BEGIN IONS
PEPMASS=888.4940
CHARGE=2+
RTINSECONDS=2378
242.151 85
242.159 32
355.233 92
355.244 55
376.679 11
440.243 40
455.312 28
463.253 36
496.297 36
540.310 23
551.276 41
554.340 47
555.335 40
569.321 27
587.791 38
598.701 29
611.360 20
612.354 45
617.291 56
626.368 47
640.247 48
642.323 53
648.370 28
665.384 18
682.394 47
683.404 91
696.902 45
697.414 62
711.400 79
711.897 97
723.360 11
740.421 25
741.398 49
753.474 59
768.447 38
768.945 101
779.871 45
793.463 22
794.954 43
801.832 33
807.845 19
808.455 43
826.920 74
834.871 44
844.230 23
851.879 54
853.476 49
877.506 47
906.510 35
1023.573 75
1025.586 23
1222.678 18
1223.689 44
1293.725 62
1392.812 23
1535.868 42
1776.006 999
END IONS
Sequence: [+57.0215]-IAIQAGAAGIIVSNHGAR
Chance of being right: 0.75
Other candidates: other (0.25)
Neutral mass: 1774.973 Da
Interpreted peaks: {"y4": 440.24, "y8": 853.48, "y10 +GI": 1023.57, "y13 +GAA": 1222.68, "y14 +A": 1293.73, "y15++ +Q": 711.40, "b2 +[+57.0215]-IA": 242.15, "b3 +I": 355.23, "b5 +QA": 554.34, "b6 +G": 611.36, "b7 +A": 682.39, "y7-NH3": 723.36, "y17-NH3++": 794.95, "b10-NH3": 906.51, "parent": 1776.01, "y15++ iso1": 711.90}

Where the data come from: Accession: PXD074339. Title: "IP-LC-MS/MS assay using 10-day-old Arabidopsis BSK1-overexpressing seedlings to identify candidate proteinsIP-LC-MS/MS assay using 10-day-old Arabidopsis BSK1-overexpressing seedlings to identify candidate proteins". The sample was taken from Arabidopsis thaliana. Recorded for this sample: material: seedlings; time: 10 days; extract: anti-GFP immunoprecipitation. Cleavage enzyme: trypsin. Instrument used: timsTOF Pro. Fragmentation used: CID.